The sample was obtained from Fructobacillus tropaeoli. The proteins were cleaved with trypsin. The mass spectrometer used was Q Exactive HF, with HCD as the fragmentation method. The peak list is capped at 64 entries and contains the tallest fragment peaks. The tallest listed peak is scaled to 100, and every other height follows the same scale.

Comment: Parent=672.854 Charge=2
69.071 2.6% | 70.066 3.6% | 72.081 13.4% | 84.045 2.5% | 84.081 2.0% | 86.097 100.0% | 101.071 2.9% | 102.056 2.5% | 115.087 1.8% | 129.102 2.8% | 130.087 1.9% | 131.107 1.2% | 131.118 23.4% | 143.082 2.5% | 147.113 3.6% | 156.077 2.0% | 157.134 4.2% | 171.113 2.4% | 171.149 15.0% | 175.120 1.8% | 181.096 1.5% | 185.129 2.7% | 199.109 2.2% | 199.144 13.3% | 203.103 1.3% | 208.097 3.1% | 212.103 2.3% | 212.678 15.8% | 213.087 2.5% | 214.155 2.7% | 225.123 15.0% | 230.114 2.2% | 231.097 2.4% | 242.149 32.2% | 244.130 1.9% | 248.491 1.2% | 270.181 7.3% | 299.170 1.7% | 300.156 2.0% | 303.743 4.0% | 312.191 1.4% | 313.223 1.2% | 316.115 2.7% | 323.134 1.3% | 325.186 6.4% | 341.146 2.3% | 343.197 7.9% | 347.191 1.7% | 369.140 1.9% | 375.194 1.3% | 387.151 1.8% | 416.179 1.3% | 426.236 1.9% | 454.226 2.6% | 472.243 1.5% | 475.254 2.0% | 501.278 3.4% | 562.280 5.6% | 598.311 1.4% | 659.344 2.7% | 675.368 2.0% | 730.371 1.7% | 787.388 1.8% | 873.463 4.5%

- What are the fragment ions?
  70.066  immonium P
84.045  immonium E-H2O
84.081  immonium K-NH3
86.097  immonium L/I
101.071  immonium Q
102.056  immonium E
129.102  y1-H2O
130.087  y1-NH3
147.113  y1
171.113  int. PT-CO
181.096  int. PT-H2O
199.109  int. PT
203.103  int. TE-CO
212.103  int. QT-H2O
213.087  int. TE-H2O
214.155  a2
225.123  b2-NH3
230.114  int. QT
231.097  int. TE
242.149  b2
312.191  int. PTL
325.186  b3-H2O
343.197  b3
347.191  y3
416.179  int. SQAE
454.226  b4-H2O
472.243  b4
475.254  y4
562.280  y5
675.368  y6
873.463  y8

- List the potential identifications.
  - IQTEPTLSQAEK (99%)

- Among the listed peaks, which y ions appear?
  y1, y3, y4, y5, y6 and y8.

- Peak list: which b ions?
  b2, b3 and b4.

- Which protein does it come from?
  DUF1542 domain-containing protein (FTRO_0010680, A0A3F3GW66), residues 671 to 682.

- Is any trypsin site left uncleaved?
  None were missed.